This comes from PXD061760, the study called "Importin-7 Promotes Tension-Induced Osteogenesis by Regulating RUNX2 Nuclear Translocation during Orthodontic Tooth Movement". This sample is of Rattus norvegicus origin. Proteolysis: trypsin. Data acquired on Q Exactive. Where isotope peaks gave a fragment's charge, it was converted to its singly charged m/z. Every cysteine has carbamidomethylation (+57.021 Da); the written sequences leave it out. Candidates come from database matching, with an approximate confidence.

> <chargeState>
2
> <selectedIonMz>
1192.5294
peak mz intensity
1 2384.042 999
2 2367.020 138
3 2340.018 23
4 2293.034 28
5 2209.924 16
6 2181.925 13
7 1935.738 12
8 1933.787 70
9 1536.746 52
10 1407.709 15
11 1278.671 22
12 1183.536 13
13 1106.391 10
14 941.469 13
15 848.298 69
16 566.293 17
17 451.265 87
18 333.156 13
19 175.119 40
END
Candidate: NAFACFDEEAIGTIQEDYLR + a sodium ion in place of a proton (+21.982 Da) (site open)
Chance of being right: 40%
Interpreted peaks: y1 175.119 | b3 333.156 | y3 451.265 | y4 566.293 | b7 848.298 | b9 1106.391 | y11 1278.671 | y12 1407.709 | y13 1536.746 | b17 1933.787 | y18-NH3 2181.925 | b19 2209.924 | parent 2384.042